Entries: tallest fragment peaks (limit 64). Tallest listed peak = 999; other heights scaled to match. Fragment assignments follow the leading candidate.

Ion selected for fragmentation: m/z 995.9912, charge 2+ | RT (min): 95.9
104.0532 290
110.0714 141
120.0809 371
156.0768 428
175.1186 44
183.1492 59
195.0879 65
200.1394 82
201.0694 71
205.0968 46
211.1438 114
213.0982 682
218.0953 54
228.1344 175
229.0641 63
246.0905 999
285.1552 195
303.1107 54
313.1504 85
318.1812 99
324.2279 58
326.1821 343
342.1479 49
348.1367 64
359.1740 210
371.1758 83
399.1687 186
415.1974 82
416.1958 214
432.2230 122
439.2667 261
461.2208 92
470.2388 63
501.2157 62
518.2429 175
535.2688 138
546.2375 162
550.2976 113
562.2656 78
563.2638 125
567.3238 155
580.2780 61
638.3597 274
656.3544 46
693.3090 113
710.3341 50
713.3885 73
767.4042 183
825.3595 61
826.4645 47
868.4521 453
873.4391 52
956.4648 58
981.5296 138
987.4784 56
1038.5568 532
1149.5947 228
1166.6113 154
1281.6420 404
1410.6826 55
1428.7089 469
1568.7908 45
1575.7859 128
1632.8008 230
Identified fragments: 246.0905: b2+, 213.0982: y2+, 1038.5568: y10+, 1428.7089: y13+, 868.4521: y8+, 156.0768: y1+, 1281.6420: y12+, 120.0809: imm F, 326.1821: y3+, 104.0532: imm M, 638.3597: y6+, 439.2667: y4+, 1632.8008: y15+, 1149.5947: y11-NH3+, 416.1958: b4+, 359.1740: b3+, 285.1552: NLG internal, 399.1687: b4-NH3+, 767.4042: y7+, 228.1344: NL internal, 546.2375: b5-NH3+, 567.3238: y5+, 1166.6113: y11+, 110.0714: imm H, 981.5296: y9+, 535.2688: a5+, 1575.7859: y14+, 563.2638: b5+, 432.2230: NLGF internal, 550.2976: y5-NH3+, 693.3090: b6-NH3+, 318.1812: LGF internal, 200.1394: NL-CO internal, 195.0879: y2-H2O+, 229.0641: b2-NH3+, 825.3595: b7+, 987.4784: prec-NH3++, 218.0953: a2+, 873.4391: y16++, 710.3341: b6+, 342.1479: b3-NH3+, 205.0968: GF internal
Rank 1: MNLGFFDQGLTEAQLLGH - near certain
Calculated monoisotopic mass: 1989.9618 Da
Error: +3.0 ppm
Share of listed intensity explained: 86%
Cleavage: one end was not made by the enzyme
Order taken from the database: M1-N2

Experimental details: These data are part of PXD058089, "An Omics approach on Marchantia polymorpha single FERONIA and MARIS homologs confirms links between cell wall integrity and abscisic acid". Biological source: Marchantia polymorpha. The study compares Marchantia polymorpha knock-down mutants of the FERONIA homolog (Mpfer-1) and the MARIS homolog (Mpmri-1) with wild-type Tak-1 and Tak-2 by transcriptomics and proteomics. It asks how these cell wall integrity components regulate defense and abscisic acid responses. Sample conditions: run type: fraction series; material: thallus with rhizoids; pooled conditions: Tak-1, Tak-2, Mpfer-1, Mpmri-1; extract: strong cation exchange fractionation; fraction: SCX fraction 8. The protease here was trypsin. Recorded with HCD fragmentation (instrument: Q Exactive Plus).